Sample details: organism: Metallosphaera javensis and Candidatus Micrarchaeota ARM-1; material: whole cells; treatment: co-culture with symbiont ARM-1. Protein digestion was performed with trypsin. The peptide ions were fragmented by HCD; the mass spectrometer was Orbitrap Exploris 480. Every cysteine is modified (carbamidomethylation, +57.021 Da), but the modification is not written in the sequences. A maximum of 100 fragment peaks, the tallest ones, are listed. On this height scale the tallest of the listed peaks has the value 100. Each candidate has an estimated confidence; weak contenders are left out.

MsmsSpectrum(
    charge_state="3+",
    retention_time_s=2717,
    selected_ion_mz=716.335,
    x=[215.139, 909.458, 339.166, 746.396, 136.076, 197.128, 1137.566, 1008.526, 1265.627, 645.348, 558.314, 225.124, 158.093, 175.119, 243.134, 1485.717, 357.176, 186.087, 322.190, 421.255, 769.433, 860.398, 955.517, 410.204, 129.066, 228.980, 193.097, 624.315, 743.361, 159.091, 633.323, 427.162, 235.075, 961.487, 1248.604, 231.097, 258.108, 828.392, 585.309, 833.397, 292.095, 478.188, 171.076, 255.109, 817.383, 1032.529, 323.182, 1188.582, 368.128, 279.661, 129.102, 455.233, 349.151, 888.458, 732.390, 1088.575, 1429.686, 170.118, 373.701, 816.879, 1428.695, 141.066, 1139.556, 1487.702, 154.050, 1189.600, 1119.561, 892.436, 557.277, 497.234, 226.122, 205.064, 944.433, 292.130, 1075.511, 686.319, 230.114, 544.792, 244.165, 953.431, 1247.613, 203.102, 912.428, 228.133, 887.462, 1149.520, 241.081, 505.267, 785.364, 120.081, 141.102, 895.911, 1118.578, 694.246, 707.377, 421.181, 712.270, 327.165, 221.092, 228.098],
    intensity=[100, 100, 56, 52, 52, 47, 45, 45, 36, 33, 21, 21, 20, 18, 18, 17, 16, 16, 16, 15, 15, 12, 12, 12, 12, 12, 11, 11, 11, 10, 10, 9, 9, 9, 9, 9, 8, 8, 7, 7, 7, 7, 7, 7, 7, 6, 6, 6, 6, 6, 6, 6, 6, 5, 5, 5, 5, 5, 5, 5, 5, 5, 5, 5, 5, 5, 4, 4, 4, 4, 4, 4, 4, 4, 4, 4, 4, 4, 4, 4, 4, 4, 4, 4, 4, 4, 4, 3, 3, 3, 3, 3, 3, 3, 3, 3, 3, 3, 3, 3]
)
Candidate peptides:
1. EINASM[+15.9949]GYQEVYTSHVFR [99%]
Mods: oxidation on M6 | Formula: C94H139N25O31S | Intensity explained: 74% | Backbone bonds with an ion: 16 of 17 | Measured neutral mass: 2145.983 Da
Interpreted peaks: 175.119 -> y1 | 322.190 -> y2 | 421.255 -> y3 | 558.314 -> y4 | 279.661 -> y4(2+) | 645.348 -> y5 | 323.182 -> y5(2+) | 746.396 -> y6 | 373.701 -> y6(2+) | 909.458 -> y7 | 455.233 -> y7(2+) | 1008.526 -> y8 | 1137.566 -> y9 | 1265.627 -> y10 | 633.323 -> y10(2+) | 1428.695 -> y11 | 1485.717 -> y12 | 743.361 -> y12(2+) | 816.879 -> y13(2+) | 860.398 -> y14(2+) | 895.911 -> y15(2+) | 243.134 -> b2 | 357.176 -> b3 | 158.093 -> y1-NH3 | 892.436 -> y7-NH3 | 1119.561 -> y9-H2O | 1247.613 -> y10-H2O | 1248.604 -> y10-NH3 | 624.315 -> y10-H2O(2+) | 828.392 -> y14-CH4SO(2+) | 225.124 -> b2-H2O | 339.166 -> b3-H2O | 410.204 -> b4-H2O | 497.234 -> b5-H2O | 215.139 -> a2 | 186.087 -> NA internal | 193.097 -> GY-CO internal | 205.064 -> M[+15.9949]G internal | 221.092 -> GY internal | 228.133 -> IN internal | 230.114 -> QE-CO internal | 235.075 -> SM[+15.9949] internal | 258.108 -> QE internal | 292.095 -> SM[+15.9949]G internal | 292.130 -> YQ internal | 349.151 -> GYQ internal | 368.128 -> M[+15.9949]GY internal | 120.081 -> F immonium | 136.076 -> Y immonium | 817.383 -> y13(2+) 13C | 1429.686 -> y11 13C